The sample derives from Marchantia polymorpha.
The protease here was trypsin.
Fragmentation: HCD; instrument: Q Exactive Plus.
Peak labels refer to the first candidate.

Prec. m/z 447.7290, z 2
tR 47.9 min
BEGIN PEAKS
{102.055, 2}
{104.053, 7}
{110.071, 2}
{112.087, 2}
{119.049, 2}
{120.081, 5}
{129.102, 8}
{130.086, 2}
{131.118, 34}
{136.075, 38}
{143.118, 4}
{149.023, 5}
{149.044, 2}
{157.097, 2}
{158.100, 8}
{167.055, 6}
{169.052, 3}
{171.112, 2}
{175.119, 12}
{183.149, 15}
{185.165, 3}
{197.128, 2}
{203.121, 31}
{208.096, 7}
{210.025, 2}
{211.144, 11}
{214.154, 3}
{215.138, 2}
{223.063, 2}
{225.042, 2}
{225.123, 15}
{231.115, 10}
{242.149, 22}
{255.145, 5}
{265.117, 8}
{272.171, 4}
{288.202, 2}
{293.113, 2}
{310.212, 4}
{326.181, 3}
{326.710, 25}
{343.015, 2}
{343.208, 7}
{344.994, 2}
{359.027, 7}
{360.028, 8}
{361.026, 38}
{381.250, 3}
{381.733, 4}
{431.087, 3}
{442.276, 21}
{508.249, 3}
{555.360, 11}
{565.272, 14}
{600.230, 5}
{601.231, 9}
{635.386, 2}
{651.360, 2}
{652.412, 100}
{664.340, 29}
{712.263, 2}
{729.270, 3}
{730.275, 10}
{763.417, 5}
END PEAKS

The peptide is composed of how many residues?
8 residues in total.

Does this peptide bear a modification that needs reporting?
The answer is no.

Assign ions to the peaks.
175.12 y1 +R, 508.25 y4 +GFE, 565.27 y5 +G, 664.34 y6 +V, 231.12 b2 +MV, 203.12 a2, 102.06 imm(E), 104.05 imm(M), 112.09 imm(R-NH3), 120.08 imm(F)

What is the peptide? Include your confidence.
MVVGGFER
Confidence: almost certain, 98%

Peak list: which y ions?
y1, y4, y5 and y6.

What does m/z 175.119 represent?
That peak, m/z 175.119, is y1: the last residue (R), charge 1+.

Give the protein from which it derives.
Lysine--tRNA ligase (AXG93_2852s1540, A0A176WLD0), residues 339 to 346.